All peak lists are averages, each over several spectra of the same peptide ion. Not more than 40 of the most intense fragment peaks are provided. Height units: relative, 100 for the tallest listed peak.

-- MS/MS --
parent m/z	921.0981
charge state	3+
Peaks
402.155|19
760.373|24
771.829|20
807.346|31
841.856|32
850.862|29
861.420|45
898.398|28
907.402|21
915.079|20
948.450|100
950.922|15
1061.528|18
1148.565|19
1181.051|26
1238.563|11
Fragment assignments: 402.155 -> b4, 760.373 -> y7, 771.829 -> b14²⁺, 807.346 -> b15²⁺, 841.856 -> b16-H2O²⁺, 850.862 -> b16²⁺, 861.420 -> y8, 898.398 -> b17-H2O²⁺, 907.402 -> b17²⁺, 915.079 -> parent-H2O³⁺, 948.450 -> y9, 950.922 -> b18²⁺, 1061.528 -> y10, 1148.565 -> y11
Peptide: ASQDPATIHEDVYDASLSTNDVAVDK
Estimated confidence: highly likely, 90%
Also possible: n/a
PTMs: none
Formula: C116H181N31O47
Intensity explained: 92%

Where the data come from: Sample source (organism): Zea mays. Note that fragmentation was by CID.